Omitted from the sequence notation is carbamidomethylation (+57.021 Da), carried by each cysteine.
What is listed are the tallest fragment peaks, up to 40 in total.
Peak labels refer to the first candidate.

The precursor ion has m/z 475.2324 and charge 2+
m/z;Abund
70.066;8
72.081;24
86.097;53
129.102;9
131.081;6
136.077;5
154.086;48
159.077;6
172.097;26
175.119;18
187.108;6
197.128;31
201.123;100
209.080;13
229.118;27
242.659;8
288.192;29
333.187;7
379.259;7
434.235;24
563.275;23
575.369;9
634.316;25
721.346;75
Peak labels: 175.119 is y1+ +R, 333.187 is y3+ +GT, 434.235 is y4+ +T, 563.275 is y5+ +E, 634.316 is y6+ +A, 721.346 is y7+ +S, 229.118 is b2+ +DL, 201.123 is a2+, 131.081 is int. SA-CO, 159.077 is int. SA, 86.097 is imm(L/I)
Possible peptides:
- DLSAETGTR - almost certain
Theoretical neutral mass: 948.4512 Da
Error: -1.0 ppm
Share of listed intensity explained: 62%
Protein: biotin carboxylase (RAM_21220, A0A9R0NY31)
Residues: 23-31
Organism: Amycolatopsis mediterranei
Observed mass: 948.450 Da
Order not fixed by the main ion series: D1-L2, G7-T8

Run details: This sample is of Amycolatopsis mediterranei S699 origin. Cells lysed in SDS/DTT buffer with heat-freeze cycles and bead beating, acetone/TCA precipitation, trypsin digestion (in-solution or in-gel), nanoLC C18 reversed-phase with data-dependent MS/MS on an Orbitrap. Recorded for this sample: material: cells. Digested with trypsin. The instrument was Q Exactive.